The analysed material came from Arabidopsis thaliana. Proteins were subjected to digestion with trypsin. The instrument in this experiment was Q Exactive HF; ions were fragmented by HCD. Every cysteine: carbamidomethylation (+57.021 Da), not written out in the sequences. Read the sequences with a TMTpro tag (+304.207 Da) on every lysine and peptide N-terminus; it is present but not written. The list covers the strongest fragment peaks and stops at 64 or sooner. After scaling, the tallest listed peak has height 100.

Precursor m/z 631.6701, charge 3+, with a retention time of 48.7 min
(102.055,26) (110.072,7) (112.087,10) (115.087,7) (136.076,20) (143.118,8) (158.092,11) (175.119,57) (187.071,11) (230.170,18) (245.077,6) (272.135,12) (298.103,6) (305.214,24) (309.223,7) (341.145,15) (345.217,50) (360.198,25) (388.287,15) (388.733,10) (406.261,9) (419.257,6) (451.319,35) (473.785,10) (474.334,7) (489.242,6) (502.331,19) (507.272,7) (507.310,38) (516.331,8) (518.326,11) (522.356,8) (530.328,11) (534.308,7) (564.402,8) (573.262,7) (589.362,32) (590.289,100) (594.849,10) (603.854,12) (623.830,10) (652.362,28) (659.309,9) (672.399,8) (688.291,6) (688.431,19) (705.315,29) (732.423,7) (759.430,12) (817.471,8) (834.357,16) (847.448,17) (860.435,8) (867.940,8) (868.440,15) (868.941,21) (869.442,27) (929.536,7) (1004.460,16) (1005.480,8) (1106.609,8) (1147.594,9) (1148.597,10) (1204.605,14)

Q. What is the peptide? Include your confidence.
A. RLDSIGLEN(deam)TEANR (confidence 0.99)

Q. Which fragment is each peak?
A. y5 = 590.289, y1 = 175.119, b3^2 = 345.217, y6 = 705.315, b9^2 = 652.362, immonium E = 102.055, y3 = 360.198, whole tag = 305.214, y7 = 834.357, y9 = 1004.460, y2-NH3 = 272.135, b4-NH3 = 759.430, b7^2 = 530.328, y1-NH3 = 158.092, b8^2 = 594.849, b6^2 = 473.785, immonium R-NH3 = 112.087, b4^2 = 388.733, b3-NH3 = 672.399, b6-NH3 = 929.536, y5-NH3 = 573.262, int EN(deam) = 245.077, y6-NH3 = 688.291, y4 = 489.242

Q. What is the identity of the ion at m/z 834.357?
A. The peak at m/z 834.357 is the ion y7, which here means the last 7 residues (ENTEANR), charge 1+.